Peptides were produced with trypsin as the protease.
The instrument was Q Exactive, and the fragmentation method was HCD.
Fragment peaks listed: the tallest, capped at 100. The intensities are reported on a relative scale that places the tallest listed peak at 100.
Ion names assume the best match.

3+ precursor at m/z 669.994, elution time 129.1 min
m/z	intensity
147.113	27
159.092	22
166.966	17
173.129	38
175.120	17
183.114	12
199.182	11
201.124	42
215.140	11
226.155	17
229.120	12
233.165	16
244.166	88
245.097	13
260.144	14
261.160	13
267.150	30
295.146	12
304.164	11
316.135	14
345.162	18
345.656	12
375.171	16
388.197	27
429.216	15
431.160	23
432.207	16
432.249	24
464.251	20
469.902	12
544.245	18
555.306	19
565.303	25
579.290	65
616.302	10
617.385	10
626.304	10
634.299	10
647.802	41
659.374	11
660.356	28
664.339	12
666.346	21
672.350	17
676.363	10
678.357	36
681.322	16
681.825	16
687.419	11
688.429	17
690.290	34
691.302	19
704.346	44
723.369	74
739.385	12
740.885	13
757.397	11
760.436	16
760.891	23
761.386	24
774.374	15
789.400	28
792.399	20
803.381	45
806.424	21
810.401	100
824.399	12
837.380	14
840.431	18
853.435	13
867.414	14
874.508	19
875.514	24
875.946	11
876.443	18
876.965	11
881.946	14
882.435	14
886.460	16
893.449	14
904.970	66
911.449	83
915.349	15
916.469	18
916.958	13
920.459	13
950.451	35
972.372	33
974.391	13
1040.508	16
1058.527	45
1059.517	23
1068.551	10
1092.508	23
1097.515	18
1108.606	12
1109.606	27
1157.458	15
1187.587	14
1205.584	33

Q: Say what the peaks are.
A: 147.113 is y1; 244.166 is y2; 464.251 is y4; 565.303 is y5; 666.346 is y6; 723.369 is y7; 810.401 is y8; 911.449 is y9; 1058.527 is y10; 1205.584 is y11; 260.144 is b2; 375.171 is b3; 690.290 is b6; 803.381 is b7; 950.451 is b8; 1097.515 is b9; 226.155 is y2-H2O; 1040.508 is y10-H2O; 739.385 is b7-CH4SO; 634.299 is b11-H2O²⁺; 316.135 is int PM[Oxidation]A; 429.216 is int PM[Oxidation]AI; 431.160 is int DPM[Oxidation]A

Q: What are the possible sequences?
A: MKDPM[Oxidation]AIFFTSGTTGYPK (confidence 90%)